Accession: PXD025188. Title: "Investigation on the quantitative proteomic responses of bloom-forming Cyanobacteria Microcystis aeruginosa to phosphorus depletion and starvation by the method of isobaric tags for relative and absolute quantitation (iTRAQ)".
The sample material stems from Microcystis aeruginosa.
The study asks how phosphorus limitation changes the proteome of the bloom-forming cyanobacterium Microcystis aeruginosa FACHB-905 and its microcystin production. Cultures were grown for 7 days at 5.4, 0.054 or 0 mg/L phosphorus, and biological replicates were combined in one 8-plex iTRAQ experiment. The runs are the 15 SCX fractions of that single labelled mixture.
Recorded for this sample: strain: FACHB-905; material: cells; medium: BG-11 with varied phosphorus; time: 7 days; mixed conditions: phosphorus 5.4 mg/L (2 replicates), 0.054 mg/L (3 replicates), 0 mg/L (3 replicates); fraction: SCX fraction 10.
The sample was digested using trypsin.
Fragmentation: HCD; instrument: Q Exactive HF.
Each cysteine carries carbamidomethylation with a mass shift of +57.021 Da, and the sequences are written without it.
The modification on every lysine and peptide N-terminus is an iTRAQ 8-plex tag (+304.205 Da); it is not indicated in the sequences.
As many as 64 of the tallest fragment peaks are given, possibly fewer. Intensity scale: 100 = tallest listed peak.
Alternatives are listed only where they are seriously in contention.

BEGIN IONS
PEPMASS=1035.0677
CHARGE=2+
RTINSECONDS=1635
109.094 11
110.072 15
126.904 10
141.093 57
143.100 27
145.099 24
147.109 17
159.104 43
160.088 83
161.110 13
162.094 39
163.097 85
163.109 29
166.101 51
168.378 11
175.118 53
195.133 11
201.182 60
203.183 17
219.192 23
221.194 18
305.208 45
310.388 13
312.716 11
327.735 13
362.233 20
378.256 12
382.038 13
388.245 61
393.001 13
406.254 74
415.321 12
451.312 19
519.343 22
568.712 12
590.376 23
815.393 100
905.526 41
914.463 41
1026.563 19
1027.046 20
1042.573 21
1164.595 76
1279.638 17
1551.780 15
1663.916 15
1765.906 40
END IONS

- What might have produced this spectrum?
  TIATVDHIVPTENQAR
Match confidence: confident, 99%
Also possible: none close

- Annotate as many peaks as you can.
  110.072: imm H | 175.118: y1 | 305.208: cleaved tag | 378.256: a1 | 406.254: b1 | 519.343: b2 | 590.376: b3 | 815.393: y7 | 905.526: b6 | 914.463: y8 | 1026.563: p-NH3++ | 1042.573: b7 | 1164.595: y10 | 1279.638: y11

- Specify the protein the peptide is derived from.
  3-isopropylmalate dehydratase large subunit (leuC, B0JY97), residues 58 to 73.

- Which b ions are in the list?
  b1, b2, b3, b6 and b7.

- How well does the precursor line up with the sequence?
  The m/z should be 1035.0683 in theory, so the error is -0.5 ppm.

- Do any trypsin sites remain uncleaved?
  The peptide contains none.